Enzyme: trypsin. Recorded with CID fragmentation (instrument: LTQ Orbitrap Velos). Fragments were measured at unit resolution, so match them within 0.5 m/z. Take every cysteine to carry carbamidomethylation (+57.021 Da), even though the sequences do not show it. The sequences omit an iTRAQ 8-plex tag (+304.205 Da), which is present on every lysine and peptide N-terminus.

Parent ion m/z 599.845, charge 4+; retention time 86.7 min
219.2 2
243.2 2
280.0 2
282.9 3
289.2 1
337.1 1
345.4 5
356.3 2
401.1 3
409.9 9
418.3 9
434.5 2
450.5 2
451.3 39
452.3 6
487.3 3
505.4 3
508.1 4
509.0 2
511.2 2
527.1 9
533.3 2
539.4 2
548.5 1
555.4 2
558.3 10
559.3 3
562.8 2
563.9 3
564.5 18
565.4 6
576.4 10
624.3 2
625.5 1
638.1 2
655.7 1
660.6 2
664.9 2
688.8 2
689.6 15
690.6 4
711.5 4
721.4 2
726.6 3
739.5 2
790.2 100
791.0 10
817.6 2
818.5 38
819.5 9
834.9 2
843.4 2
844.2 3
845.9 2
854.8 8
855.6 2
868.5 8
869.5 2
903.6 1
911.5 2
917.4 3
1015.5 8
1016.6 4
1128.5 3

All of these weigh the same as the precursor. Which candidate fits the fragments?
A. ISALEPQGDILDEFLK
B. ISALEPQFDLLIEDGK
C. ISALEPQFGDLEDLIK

(A)
Ion matches (b and y): 13 for A, 10 for B and 11 for C.

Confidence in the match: firm
Peak assignments:
790.2 → y11^2
451.3 → y1
818.5 → b5
564.5 → y2
689.6 → b4
576.4 → b3
558.3 → b3-18
819.5 → b5 isotope
409.9 → b5^2
418.3 → b1
854.8 → y12^2
452.3 → y1 isotope
565.4 → y2 isotope
690.6 → b4 isotope
711.5 → y3
487.3 → b2-18
505.4 → b2
559.3 → b3-18 isotope
282.9 → y2^2
356.3 → y3^2